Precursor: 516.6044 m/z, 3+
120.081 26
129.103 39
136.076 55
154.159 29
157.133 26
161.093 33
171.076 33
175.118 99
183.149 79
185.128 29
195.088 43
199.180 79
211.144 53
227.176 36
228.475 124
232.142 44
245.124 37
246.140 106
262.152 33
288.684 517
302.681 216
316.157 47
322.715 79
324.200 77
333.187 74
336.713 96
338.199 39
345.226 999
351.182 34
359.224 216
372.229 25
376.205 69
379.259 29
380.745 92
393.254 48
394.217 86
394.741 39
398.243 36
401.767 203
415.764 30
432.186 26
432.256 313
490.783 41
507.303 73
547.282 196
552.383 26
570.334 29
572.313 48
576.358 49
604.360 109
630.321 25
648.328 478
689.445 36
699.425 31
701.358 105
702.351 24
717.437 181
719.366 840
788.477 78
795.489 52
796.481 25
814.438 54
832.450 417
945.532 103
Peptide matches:
- STCIYGGAPKGPQIR - 0.90
Modified residues: none | Chemical formula: C67H110N20O20S | Calculated mass: 1546.7926 Da | Mass error: -0.8 ppm | Bonds covered: 5 of 14 | Stretches of unproven order: S1-I4, G6-A8, P9-K10, G11-I14
Peak identities: 175.118 y1 +R, 570.334 y5, 398.243 y7++ +PK, 490.783 y10++ +GGA, 572.313 y11++ +Y, 171.076 b2-H2O, 161.093 a2, 136.076 Imm-Y
Looks chimeric with: HGKAPILIATDVASR/3 at m/z 516.97, with 195.088 b2, 262.152 y2, 333.187 y3, 394.217 b4, 432.256 y4, 547.282 y5, 648.328 y6, 717.437 b7, 719.366 y7, 832.450 y8, 945.532 y9

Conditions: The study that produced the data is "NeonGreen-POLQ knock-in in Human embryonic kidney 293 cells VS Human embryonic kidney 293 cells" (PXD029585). Sample origin: Homo sapiens. Sample conditions: strain: HEK-293T; material: nuclear extract; extract: mNeonGreen-Trap immunoprecipitation. The protease used was trypsin. Instrument used: Orbitrap Exploris 480. Fragmentation used: HCD.